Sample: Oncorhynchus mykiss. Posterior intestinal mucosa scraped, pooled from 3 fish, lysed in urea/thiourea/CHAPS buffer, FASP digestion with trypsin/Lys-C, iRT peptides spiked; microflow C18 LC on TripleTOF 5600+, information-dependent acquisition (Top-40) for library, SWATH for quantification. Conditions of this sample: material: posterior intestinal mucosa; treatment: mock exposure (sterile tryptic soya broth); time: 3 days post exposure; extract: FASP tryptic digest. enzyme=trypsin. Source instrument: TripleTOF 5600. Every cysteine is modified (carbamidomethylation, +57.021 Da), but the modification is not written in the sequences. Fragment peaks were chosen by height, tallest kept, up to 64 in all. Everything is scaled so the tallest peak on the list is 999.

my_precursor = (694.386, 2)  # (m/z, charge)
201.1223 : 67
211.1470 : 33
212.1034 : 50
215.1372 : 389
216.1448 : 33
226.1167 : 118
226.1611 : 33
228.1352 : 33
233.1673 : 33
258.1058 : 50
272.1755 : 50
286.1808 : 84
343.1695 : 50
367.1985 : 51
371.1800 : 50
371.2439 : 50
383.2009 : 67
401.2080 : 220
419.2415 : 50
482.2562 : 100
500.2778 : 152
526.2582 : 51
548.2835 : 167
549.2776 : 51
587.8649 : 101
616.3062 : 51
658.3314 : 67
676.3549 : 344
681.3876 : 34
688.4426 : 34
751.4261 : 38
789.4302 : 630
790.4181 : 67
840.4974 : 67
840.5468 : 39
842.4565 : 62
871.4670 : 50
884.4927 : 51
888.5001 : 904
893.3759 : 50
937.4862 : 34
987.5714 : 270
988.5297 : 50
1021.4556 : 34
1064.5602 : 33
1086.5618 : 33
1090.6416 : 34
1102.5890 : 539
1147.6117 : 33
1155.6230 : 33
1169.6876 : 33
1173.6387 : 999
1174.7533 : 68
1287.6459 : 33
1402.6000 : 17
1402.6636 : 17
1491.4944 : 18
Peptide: TLADVVIQEMIR
Probability: 0.99
Close rivals: none
Mods: none; Molecular formula: C60H106N16O19S; Explained intensity: 74%; Bond coverage: 8 of 11; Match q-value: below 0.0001; Observed mass: 1386.757 Da; Stretches of unproven order: T1-L2, M10-R12
Fragment ions:
b2	215.1372
b3	286.1808
b4-H2O	383.2009
b4	401.2080
y3	419.2415
b5-H2O	482.2562
b5	500.2778
y4	548.2835
y5-H2O	658.3314
y5	676.3549
y6	789.4302
b8	840.4974
y7-NH3	871.4670
y7	888.5001
y8	987.5714
y9	1102.5890
y10-H2O	1155.6230
y10	1173.6387